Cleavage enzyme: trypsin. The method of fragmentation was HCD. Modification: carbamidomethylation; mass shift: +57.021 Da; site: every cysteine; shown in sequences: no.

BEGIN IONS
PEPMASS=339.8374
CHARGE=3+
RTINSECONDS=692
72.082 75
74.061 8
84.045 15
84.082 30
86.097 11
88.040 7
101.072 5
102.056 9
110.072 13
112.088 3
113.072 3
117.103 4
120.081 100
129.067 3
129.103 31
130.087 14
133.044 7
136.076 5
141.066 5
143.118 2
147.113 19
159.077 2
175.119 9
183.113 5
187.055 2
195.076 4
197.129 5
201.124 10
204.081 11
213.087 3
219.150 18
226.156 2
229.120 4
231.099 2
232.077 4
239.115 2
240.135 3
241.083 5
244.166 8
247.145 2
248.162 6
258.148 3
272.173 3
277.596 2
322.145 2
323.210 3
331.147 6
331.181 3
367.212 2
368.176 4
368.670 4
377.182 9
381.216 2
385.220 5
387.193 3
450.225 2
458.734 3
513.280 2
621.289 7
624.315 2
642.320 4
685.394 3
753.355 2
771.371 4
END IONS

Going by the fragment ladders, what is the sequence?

Charge 3+ and m/z 339.8374 put the neutral mass of the precursor at 1016.490 Da.

y fragments, read from the C-terminus, starting with one water and one proton (19.018):
y1 147.113: +128.095 = K
y2 248.162: +101.049 = T
y3 385.220: +137.058 = H
y4 513.280: +128.060 = Q
y5 642.320: +129.040 = E
y6 771.371: +129.051 = E
Step from the last y ion to MH+: 246.13 = possibly F + V (order not shown)

From these steps alone: <246.13>EEQHTK.

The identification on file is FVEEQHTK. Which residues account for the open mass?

246.13 = FV (calculated 246.137)
The whole peptide comes to 1016.493 Da, against 1016.490 measured.

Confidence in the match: 0.99
Peak assignments: 120.081 (F immonium), 72.082 (V immonium), 129.103 (y1-H2O+), 84.082 (K-NH3 immonium), 147.113 (y1+), 219.150 (a2+), 84.045 (E-H2O immonium), 130.087 (y1-NH3+), 110.072 (H immonium), 201.124 (VE-CO internal), 102.056 (E immonium), 377.182 (y6-H2O++), 74.061 (y1++), 248.162 (y2+), 101.072 (Q immonium), 385.220 (y3+), 642.320 (y5+), 229.120 (VE internal), 771.371 (y6+), 247.145 (b2+), 753.355 (y6-H2O+), 367.212 (y3-H2O+), 513.280 (y4+), 624.315 (y5-H2O+), 239.115 (HT internal)